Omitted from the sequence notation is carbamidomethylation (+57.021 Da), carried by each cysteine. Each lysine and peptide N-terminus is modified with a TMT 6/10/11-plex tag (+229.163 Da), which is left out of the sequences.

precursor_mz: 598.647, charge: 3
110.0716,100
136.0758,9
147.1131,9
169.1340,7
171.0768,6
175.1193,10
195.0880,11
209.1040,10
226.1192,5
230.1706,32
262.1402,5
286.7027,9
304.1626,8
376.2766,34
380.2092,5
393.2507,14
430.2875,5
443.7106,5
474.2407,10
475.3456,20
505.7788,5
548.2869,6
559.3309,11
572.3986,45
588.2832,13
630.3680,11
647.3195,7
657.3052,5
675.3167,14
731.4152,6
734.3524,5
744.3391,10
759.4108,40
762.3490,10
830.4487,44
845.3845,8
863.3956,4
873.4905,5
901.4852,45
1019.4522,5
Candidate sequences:
- EDNSSTSSNAPVK 0.99
Modifications: only the fixed ones; Cleavages seen: 8 of 12; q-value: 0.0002; Protein: FI22004p1 (cg7879, Q9W0D6); Residues: 849-861; Species: Drosophila melanogaster; Neutral mass: 1792.919 Da; Residues whose order the peaks leave open: E1-D2, S7-A10
Ion assignments: tag ion = 230.1706, y3 2+ = 286.7027, y1 = 376.2766, b2 = 474.2407, y2 = 475.3456, y3 = 572.3986, b3 = 588.2832, a4 = 647.3195, b4-H2O = 657.3052, b4 = 675.3167, a5 = 734.3524, b5-H2O = 744.3391, b5 = 762.3490, b6-H2O = 845.3845, b6 = 863.3956, b8-H2O = 1019.4522

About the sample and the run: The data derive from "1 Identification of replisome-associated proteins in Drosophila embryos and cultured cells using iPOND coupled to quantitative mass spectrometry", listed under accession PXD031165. Organism: Drosophila melanogaster. Sample conditions: extract: iPOND streptavidin pull-down of EdU-labelled nascent chromatin; multiplexed conditions: EdU pulse and thymidine chase replicates. Digestion: trypsin. Peptide fragmentation: HCD.